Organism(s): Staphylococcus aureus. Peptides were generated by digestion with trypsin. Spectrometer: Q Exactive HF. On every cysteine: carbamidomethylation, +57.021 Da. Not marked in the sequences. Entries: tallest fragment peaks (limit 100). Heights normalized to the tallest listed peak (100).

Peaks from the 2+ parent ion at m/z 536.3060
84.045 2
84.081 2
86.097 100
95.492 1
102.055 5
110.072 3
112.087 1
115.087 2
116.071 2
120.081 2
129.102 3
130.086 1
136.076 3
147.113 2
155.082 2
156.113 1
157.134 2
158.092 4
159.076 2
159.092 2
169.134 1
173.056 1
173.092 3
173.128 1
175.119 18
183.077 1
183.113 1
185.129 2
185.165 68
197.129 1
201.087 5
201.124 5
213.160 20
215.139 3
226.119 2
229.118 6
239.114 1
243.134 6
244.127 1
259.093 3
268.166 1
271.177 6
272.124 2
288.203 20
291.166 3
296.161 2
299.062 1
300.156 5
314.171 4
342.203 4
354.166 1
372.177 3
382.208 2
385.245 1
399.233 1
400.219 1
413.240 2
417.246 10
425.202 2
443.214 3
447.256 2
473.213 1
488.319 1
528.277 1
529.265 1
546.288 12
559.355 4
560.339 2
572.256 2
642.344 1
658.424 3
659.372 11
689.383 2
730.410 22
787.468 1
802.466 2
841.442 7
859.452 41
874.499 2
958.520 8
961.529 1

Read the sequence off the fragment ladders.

The uncharged mass of the precursor at m/z 536.3060 (2+) is 1070.597 Da.

y ladder as read from the C-terminus, with water plus a proton (19.018) as the base:
y1 175.119: +156.101 = R
y2 288.203: +113.084 = L/I
y3 417.246: +129.043 = E
y4 546.288: +129.042 = E
y5 659.372: +113.084 = L/I
y6 730.410: +71.038 = A
y7 859.452: +129.042 = E
y8 958.520: +99.068 = V
The gap from the last y ion to the whole peptide (MH+) is 113.08, which corresponds to L/I

b fragments, read from the N-terminus, starting with one proton (1.007):
b2 213.160: +212.153 = a gap (could be L/I + V, in either order)
b3 342.203: +129.043 = E
b4 413.240: +71.037 = A

Result: IVEALEELR, 1070.597 Da (calculated). Note that the steps do not separate L from I.

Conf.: almost certain, 99%
Annotation:
175.119  y1
288.203  y2
417.246  y3
546.288  y4
659.372  y5
730.410  y6
859.452  y7
958.520  y8
213.160  b2
342.203  b3
413.240  b4
158.092  y1-NH3
271.177  y2-NH3
399.233  y3-H2O
400.219  y3-NH3
528.277  y4-H2O
529.265  y4-NH3
642.344  y5-NH3
841.442  y7-H2O
185.165  a2
385.245  a4
157.134  internal AL-CO
173.092  internal EA-CO
183.077  internal EA-H2O
185.129  internal AL
201.087  internal EA
201.124  internal VE-CO
215.139  internal LE-CO
229.118  internal VE
243.134  internal LE
259.093  internal EE
296.161  internal EAL-H2O
300.156  internal VEA
314.171  internal EAL
354.166  internal LEE-H2O
372.177  internal LEE
443.214  internal EALE
84.045  immonium E-H2O
86.097  immonium L/I
102.055  immonium E
112.087  immonium R-NH3